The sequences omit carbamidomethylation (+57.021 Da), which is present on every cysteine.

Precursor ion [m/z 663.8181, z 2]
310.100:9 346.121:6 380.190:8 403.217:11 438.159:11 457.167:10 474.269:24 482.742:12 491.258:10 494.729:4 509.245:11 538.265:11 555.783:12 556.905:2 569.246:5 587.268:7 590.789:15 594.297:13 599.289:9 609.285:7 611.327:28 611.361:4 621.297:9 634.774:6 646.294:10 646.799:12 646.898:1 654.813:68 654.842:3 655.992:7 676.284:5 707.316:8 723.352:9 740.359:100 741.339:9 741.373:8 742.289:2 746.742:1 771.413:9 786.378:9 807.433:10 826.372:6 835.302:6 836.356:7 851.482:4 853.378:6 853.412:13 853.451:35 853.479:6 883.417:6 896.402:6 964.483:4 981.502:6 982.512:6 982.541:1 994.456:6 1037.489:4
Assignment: ESEQLEHAIDR [99%]
Calculated mass: 1325.6212 Da | Error: +0.4 ppm | Matched intensity: 62% | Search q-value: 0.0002 | Organism: Mus musculus | Neutral mass: 1325.622 Da | Order taken from the database: A8-I9, D10-R11
Fragment matches: b3 346.12, int(LEH) 380.19, y4 474.27, y8-NH3(2+) 482.74, y8(2+) 491.26, y9(2+) 555.78, b5-H2O 569.25, b5 587.27, y10-NH3(2+) 590.79, y5-NH3 594.30, y10(2+) 599.29, y5 611.33, prec-H2O(2+) 654.81, y6-NH3 723.35, y6 740.36, b7-NH3 836.36, b7 853.38, y7 853.45, y8-NH3 964.48, y8 981.50, y8+i 982.51, b9 1037.49

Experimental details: The biological material was derived from Mus musculus. Experimental condition: method: nanoLC-MS/MS, timsTOF Pro. Proteolysis: trypsin.